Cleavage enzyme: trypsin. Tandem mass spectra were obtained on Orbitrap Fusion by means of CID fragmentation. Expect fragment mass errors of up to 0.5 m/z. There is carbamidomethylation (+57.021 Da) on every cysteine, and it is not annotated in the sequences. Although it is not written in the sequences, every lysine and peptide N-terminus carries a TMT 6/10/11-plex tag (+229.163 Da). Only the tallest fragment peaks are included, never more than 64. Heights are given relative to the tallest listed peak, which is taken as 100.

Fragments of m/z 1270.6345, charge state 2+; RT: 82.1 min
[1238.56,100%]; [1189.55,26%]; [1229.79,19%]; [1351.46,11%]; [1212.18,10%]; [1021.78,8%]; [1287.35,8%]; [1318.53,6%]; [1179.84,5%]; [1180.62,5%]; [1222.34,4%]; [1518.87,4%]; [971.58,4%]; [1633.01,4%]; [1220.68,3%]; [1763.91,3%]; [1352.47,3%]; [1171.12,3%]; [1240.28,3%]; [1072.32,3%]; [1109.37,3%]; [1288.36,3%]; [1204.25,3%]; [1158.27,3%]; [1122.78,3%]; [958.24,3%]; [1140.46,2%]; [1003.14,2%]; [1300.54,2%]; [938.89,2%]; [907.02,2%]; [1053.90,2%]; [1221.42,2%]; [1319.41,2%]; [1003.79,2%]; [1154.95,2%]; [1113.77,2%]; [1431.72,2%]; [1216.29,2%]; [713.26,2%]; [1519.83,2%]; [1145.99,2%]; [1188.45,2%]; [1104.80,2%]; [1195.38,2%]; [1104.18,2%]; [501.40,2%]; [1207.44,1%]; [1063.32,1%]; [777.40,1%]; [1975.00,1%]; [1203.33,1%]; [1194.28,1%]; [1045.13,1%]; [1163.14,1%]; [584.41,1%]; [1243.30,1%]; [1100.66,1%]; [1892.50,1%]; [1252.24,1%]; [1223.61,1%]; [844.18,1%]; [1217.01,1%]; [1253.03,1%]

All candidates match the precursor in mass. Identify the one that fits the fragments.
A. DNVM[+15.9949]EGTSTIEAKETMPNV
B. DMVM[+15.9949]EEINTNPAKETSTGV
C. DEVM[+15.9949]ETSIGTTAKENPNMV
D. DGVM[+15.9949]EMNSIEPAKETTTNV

Candidate D, DGVM[+15.9949]EMNSIEPAKETTTNV.

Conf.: 98%
Ion assignments:
b15++	1053.90
b8	1109.37
b17++	1154.95
y9	1189.55
b18++	1212.18
b9	1222.34
y10-H2O	1300.54
y10	1318.53
y10 isotope	1319.41
b10	1351.46
b10 isotope	1352.47
y11	1431.72
y12	1518.87
y12 isotope	1519.83
y14	1763.91